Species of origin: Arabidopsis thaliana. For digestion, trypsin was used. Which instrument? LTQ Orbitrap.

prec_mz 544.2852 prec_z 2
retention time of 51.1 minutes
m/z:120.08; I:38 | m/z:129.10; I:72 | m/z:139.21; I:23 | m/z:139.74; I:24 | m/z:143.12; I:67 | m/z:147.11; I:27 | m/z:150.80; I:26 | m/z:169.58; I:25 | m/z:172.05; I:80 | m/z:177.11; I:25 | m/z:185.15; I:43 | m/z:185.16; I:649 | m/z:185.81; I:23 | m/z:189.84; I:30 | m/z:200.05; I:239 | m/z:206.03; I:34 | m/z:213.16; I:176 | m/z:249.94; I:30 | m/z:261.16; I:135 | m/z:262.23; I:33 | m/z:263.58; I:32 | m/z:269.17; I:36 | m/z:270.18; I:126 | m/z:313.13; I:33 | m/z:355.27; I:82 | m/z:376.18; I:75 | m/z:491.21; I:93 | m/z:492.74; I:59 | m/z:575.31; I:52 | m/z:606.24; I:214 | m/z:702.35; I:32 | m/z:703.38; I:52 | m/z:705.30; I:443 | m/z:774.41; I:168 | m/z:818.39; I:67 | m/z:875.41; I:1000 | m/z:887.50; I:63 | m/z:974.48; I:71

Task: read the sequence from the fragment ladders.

The neutral mass of the precursor (m/z 544.2852, 2+) is 1086.556 Da.

y series, reading in from the C-terminus, initial value water plus a proton (19.018):
y1 147.11: +128.09 = K
y ion 261.16: +114.05 = tentatively N, or G + G
y ion 376.18: +115.02 = D
y ion 491.21: +115.03 = D
y ion 606.24: +115.03 = D
y ion 705.30: +99.06 = V
y ion 818.39: +113.09 = L/I
y ion 875.41: +57.02 = G
y ion 974.48: +99.07 = V
Spacing between the final y ion and MH+: 113.08 = L/I

b-ion series, N-terminus onward, starting at 1.007 (a proton):
b2 213.16: +212.15 = tentatively L/I + V, order unknown
b3 270.18: +57.02 = G

Partial sequence: LVGLVDDD{114.05}K. L stands for leucine or isoleucine, which have the same mass.

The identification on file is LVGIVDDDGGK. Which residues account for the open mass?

GG accounts for the 114.05 gap (calc. 114.043).
Calculated mass 1086.556 Da; observed 1086.556 Da.

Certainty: almost certain, 99%
Peak identities: 875.41 [y9] | 185.16 [a2] | 705.30 [y7] | 606.24 [y6] | 213.16 [b2] | 261.16 [y3] | 270.18 [b3] | 491.21 [y5] | 376.18 [y4] | 129.10 [y1-18] | 974.48 [y10] | 818.39 [y8] | 147.11 [y1]